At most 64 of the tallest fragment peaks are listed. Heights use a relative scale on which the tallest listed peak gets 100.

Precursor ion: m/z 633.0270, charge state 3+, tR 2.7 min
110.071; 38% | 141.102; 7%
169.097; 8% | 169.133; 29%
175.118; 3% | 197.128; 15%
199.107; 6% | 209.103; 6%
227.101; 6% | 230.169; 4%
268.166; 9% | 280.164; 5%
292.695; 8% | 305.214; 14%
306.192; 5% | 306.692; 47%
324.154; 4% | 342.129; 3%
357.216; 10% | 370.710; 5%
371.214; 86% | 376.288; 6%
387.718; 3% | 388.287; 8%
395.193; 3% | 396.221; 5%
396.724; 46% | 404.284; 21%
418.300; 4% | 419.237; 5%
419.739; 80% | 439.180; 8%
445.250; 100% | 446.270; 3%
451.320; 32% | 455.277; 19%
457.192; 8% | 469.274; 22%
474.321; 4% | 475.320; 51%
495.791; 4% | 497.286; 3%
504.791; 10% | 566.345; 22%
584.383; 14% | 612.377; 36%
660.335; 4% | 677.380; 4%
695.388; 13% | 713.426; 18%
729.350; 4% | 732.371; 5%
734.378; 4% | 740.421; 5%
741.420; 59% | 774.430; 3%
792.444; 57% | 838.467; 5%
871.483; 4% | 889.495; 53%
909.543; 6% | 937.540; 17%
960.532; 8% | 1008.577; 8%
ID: [TMTpro]-VAHEPVAPPEDK[TMTpro]
Confidence in the match: 99%
Modified residues: a TMTpro tag on the N-terminus and a TMTpro tag on K12; Molecular formula: C73[13C]14H139N17[15N]4O25; Error: -0.5 ppm; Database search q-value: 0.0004; Source protein: Phosphatidate cytidylyltransferase 2 (CDS2, O95674); Organism: Homo sapiens; Precursor neutral mass: 1896.059 Da
Fragment annotation: 110.07 Imm-H, 141.10 AP-CO internal, 169.10 AP internal, 169.13 PV-CO internal, 197.13 PV internal, 199.11 EP-CO internal, 209.10 AH internal, 227.10 EP internal, 268.17 PVA internal, 305.21 whole tag, 306.69 b(3)++, 324.15 PPE internal, 342.13 PED internal, 371.21 b(4)++, 376.29 a(1)+, 387.72 y(4)-H2O++, 395.19 APPE internal, 396.72 y(4)++, 404.28 b(1)+, 419.74 b(5)++, 439.18 PPED internal, 445.25 y(5)++, 451.32 y(1)+, 469.27 b(6)++, 475.32 b(2)+, 495.79 b(7)-H2O++, 504.79 b(7)++, 566.35 y(2)+, 584.38 a(3)+, 612.38 b(3)+, 677.38 y(3)-H2O+, 695.39 y(3)+, 713.43 a(4)+, 741.42 b(4)+, 774.43 y(4)-H2O+, 792.44 y(4)+, 838.47 b(5)+, 871.48 y(5)-H2O+, 889.50 y(5)+, 909.54 a(6)+, 937.54 b(6)+, 960.53 y(6)+, 1008.58 b(7)+

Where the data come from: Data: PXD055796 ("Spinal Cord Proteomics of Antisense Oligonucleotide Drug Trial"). The sample was obtained from Homo sapiens. Conditions of this sample: run type: fraction series; material: spinal cord tissue; extract: high-pH reversed-phase peptide fraction; fraction: 57. Proteolysis: trypsin. How were the spectra acquired? On Orbitrap Astral, using HCD.